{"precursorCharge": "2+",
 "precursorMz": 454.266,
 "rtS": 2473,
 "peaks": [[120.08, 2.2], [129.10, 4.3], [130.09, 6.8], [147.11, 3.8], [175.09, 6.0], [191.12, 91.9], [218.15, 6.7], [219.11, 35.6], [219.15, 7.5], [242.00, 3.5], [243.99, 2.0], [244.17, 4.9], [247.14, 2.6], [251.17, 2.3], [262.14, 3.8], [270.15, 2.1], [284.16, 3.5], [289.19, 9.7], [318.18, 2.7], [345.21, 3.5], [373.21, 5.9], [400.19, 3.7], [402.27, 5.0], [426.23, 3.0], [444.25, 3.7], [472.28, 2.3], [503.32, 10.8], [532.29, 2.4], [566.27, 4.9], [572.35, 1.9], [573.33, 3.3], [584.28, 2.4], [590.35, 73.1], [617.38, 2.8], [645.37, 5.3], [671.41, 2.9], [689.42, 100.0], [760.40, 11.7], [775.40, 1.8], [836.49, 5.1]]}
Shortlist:
1. AFVSTLAAK | 0.99
Chemical formula: C42H70N10O12 | Calculated mass: 906.5175 Da | Explained intensity: 84% | Backbone bonds with an ion: 8 of 8 | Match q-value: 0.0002 | Species: Dehalococcoides mccartyi | Neutral mass: 906.517 Da | Residues whose order the peaks leave open: none
Peak identities:
| m/z | ion |
|---|---|
| 147.11 | y1 |
| 218.15 | y2 |
| 289.19 | y3 |
| 402.27 | y4 |
| 503.32 | y5 |
| 590.35 | y6 |
| 689.42 | y7 |
| 345.21 | y7^2+ |
| 836.49 | y8 |
| 219.11 | b2 |
| 318.18 | b3 |
| 129.10 | y1-18 |
| 130.09 | y1-17 |
| 572.35 | y6-18 |
| 573.33 | y6-17 |
| 671.41 | y7-18 |
| 191.12 | a2 |
| 219.15 | internal FV-28 |
| 247.14 | internal FV |
| 373.21 | internal STLA |
| 120.08 | imm(F) |

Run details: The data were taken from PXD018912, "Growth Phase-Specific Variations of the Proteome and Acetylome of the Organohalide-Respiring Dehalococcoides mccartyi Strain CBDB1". The sample material stems from Dehalococcoides mccartyi CBDB1. The sample: strain: CBDB1; material: cells; medium: carbonate-buffered synthetic medium with acetate, hydrogen and 1,2,3-trichlorobenzene. Protease: trypsin.